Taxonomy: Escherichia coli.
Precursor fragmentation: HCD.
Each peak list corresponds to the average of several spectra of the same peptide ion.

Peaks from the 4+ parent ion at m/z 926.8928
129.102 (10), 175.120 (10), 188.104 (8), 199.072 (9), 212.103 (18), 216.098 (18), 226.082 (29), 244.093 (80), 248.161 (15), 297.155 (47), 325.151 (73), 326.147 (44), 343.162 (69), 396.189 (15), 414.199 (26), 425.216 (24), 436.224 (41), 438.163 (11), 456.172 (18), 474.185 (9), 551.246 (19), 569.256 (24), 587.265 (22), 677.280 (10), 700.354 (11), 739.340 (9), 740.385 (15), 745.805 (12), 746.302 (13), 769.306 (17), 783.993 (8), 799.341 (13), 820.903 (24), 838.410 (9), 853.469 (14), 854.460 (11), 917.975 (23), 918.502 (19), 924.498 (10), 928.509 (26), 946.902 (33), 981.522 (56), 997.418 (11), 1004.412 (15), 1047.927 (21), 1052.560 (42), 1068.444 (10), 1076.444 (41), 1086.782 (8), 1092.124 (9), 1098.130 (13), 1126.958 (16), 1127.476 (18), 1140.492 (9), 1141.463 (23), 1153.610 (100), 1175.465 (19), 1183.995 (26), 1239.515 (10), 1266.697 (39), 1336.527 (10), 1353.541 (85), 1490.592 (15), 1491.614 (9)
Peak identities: 248.161 y2 | 436.224 y4 | 551.246 y5 | 997.418 y9 | 1141.463 y11 | 1353.541 y13 | 677.280 y13^2+ | 1490.592 y14 | 745.805 y14^2+ | 946.902 y18^2+ | 1004.412 y19^2+ | 1047.927 y20^2+ | 1076.444 y21^2+ | 1126.958 y22^2+ | 1183.995 y23^2+ | 244.093 b2 | 343.162 b3 | 414.199 b4 | 739.340 b7 | 838.410 b8 | 1239.515 b12 | 129.102 y1-18 | 1336.527 y13-17 | 1175.465 y23-17^2+ | 226.082 b2-18 | 325.151 b3-18 | 396.189 b4-18 | 216.098 a2 | 212.103 int(PN) | 326.147 int(PNN) | 425.216 int(PNNV) | 746.302 y14^2+ 13C | 1127.476 y22^2+ 13C | 1491.614 y14 13C
Peptide: ENVAPNNVDNN[+0.9840]GVNTGSDGTMLHPDGSSMNNDGMTK, probability 75% / ENVAPNNVDN[+0.9840]NGVNTGSDGTMLHPDGSSMNNDGMTK, probability 20%
Too few site-determining ions to place the modification firmly.